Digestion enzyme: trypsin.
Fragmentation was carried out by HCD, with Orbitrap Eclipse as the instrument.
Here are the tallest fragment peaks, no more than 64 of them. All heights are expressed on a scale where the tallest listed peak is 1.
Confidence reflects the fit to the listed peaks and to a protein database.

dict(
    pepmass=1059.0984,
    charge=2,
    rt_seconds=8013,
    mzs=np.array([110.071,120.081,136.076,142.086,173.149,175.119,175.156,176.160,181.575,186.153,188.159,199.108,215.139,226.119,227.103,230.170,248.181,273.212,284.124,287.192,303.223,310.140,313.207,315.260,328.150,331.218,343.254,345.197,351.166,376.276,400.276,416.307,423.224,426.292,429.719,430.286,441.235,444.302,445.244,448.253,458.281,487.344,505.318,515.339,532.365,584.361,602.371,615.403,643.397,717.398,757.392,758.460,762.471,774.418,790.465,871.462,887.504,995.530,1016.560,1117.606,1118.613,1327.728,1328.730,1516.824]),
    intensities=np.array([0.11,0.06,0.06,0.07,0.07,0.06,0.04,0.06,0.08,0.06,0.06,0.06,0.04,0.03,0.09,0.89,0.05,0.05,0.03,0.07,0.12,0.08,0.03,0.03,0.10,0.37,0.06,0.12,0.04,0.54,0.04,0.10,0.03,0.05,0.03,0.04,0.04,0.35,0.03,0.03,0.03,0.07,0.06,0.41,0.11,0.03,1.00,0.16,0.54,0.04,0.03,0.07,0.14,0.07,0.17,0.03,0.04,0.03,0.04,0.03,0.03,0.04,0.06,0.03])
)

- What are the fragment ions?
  {"y_3+": 602.371, "intact tag": 230.170, "b_4+": 643.397, "y_1+": 376.276, "b_3+": 515.339, "b_1+": 331.218, "b_2+": 444.302, "b_5+": 790.465, "a_4+": 615.403, "a_5+": 762.471, "a_1+": 303.223, "PET internal": 328.150, "a_2+": 416.307, "PE internal": 227.103, "PET-H2O internal": 310.140, "a_3+": 487.344, "y_5+": 774.418, "y_2+": 505.318, "immonium F": 120.081, "y_10+ M+1": 1328.730, "PE-CO internal": 199.108, "b_2-H2O+": 426.292, "y_4+": 717.398, "y_10+": 1327.728, "PETL internal": 441.235, "b_7+": 1016.560, "TL internal": 215.139, "b_8+ M+1": 1118.613, "b_8+": 1117.606, "y_5-NH3+": 757.392, "y_3-H2O+": 584.361}

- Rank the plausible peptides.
  (tmt)-TLAQFPETLLGDPEK(tmt)
Confidence: near certain
Close rivals: nothing close